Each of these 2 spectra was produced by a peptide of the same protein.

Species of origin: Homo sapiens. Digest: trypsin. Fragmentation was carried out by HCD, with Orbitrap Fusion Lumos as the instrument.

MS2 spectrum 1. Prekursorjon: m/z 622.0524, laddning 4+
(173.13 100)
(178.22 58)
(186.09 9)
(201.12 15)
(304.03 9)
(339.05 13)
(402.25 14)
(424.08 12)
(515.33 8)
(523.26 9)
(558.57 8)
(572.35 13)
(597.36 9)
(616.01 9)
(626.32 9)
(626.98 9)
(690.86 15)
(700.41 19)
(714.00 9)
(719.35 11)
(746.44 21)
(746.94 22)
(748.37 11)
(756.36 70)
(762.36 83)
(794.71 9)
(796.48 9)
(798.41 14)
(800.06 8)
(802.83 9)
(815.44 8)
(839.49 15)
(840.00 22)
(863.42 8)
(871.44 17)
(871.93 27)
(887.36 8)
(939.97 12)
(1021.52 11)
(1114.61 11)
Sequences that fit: {"SLENYHFVDEHGK[GG]DQGINIR": 0.99}
What each peak is:
(173.13 100) "a2"
(178.22 58) "?"
(186.09 9) "internal QG"
(201.12 15) "b2"
(304.03 9) "?"
(339.05 13) "?"
(402.25 14) "y3"
(424.08 12) "?"
(515.33 8) "y4"
(523.26 9) "?"
(558.57 8) "?"
(572.35 13) "y5"
(597.36 9) "?"
(616.01 9) "?"
(626.32 9) "y10++"
(626.98 9) "y15+++"
(690.86 15) "y11++"
(700.41 19) "y6"
(714.00 9) "?"
(719.35 11) "y17+++"
(746.44 21) "?"
(746.94 22) "?"
(748.37 11) "y12++"
(756.36 70) "?"
(762.36 83) "y18+++"
(794.71 9) "?"
(796.48 9) "?"
(798.41 14) "y7-NH3"
(800.06 8) "y19+++"
(802.83 9) "?"
(815.44 8) "y7"
(839.49 15) "?"
(840.00 22) "?"
(863.42 8) "?"
(871.44 17) "y14++"
(871.93 27) "?"
(887.36 8) "?"
(939.97 12) "y15++"
(1021.52 11) "?"
(1114.61 11) "y9"

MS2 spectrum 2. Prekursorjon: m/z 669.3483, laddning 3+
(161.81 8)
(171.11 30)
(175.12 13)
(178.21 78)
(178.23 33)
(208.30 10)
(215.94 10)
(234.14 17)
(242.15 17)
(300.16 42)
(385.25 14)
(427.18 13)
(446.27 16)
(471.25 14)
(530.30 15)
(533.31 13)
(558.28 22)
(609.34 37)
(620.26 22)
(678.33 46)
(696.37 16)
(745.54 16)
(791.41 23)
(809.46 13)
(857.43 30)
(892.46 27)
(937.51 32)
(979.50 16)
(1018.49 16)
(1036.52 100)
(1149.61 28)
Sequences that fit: {"LGELSDK[GG]IGSTIDDTISK": 0.99}
What each peak is:
(161.81 8) "?"
(171.11 30) "b2"
(175.12 13) "?"
(178.21 78) "?"
(178.23 33) "?"
(208.30 10) "?"
(215.94 10) "?"
(234.14 17) "y2"
(242.15 17) "?"
(300.16 42) "b3"
(385.25 14) "?"
(427.18 13) "?"
(446.27 16) "?"
(471.25 14) "internal DK[GG]I"
(530.30 15) "?"
(533.31 13) "?"
(558.28 22) "?"
(609.34 37) "?"
(620.26 22) "?"
(678.33 46) "y6"
(696.37 16) "y12++"
(745.54 16) "?"
(791.41 23) "y7"
(809.46 13) "?"
(857.43 30) "b7"
(892.46 27) "y8"
(937.51 32) "?"
(979.50 16) "y9"
(1018.49 16) "y10-H2O"
(1036.52 100) "y10"
(1149.61 28) "y11"

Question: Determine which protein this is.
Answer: Clathrin interactor 1 (CLINT1, Q14677).

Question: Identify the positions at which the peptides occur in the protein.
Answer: SLENYHFVDEHGKDQGINIR (110-129), LGELSDKIGSTIDDTISK (201-218).

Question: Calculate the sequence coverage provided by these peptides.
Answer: covered=38; length=625 residues; coverage=6%